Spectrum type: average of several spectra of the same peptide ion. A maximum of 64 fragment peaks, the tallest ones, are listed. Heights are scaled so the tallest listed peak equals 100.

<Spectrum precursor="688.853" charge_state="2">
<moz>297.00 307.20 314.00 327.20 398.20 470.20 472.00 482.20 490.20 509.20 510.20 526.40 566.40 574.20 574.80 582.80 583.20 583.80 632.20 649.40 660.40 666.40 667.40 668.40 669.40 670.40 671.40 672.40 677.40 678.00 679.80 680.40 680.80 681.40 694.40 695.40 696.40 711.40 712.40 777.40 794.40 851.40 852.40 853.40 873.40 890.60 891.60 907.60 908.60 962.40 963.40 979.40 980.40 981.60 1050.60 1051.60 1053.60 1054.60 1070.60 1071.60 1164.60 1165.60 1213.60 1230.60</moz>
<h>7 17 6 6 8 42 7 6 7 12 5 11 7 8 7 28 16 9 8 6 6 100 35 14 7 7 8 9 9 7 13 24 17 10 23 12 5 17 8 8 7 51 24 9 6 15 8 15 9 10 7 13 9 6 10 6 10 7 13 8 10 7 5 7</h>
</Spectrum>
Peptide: LVNAQGQPVYC[Carbamidomethyl]K
Match confidence: 0.99
Other possibilities: none
Modified residues: carbamidomethylation on C11 | Chemical formula: C60H97N17O18S | Matched intensity: 70% | Backbone bonds with an ion: 9 of 11 | Source protein: Catalase (cat, Q9PT92) | Position in protein: 222-233 | Species: Danio rerio | Residues whose order the peaks leave open: L1-V2, P8-V9
Peak identities:
* 307.20 = y2 +C[Carbamidomethyl]K
* 470.20 = y3 +Y
* 666.40 = y5 +PV
* 794.40 = y6 +Q
* 851.40 = y7 +G
* 979.40 = y8 +Q
* 490.20 = y8^2+
* 1050.60 = y9 +A
* 1164.60 = y10 +N
* 582.80 = y10^2+
* 327.20 = b3 +LVN
* 398.20 = b4 +A
* 526.40 = b5 +Q
* 711.40 = b7 +GQ
* 907.60 = b9 +PV
* 1070.60 = b10 +Y
* 1230.60 = b11 +C[Carbamidomethyl]
* 649.40 = y5-17
* 777.40 = y6-17
* 566.40 = b6-17
* 694.40 = b7-17
* 890.60 = b9-17
* 1053.60 = b10-17
* 1213.60 = b11-17
* 679.80 = precursor-18^2+
* 667.40 = y5 iso1
* 695.40 = b7-17 iso1
* 712.40 = b7 iso1
* 852.40 = y7 iso1
* 891.60 = b9-17 iso1
* 908.60 = b9 iso1
* 980.40 = y8 iso1
* 1051.60 = y9 iso1
* 1054.60 = b10-17 iso1
* 1071.60 = b10 iso1
* 1165.60 = y10 iso1

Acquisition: The sample was prepared from Danio rerio. For these spectra the fragmentation method was CID. Fragment masses are of low resolution, good to about 0.5 m/z.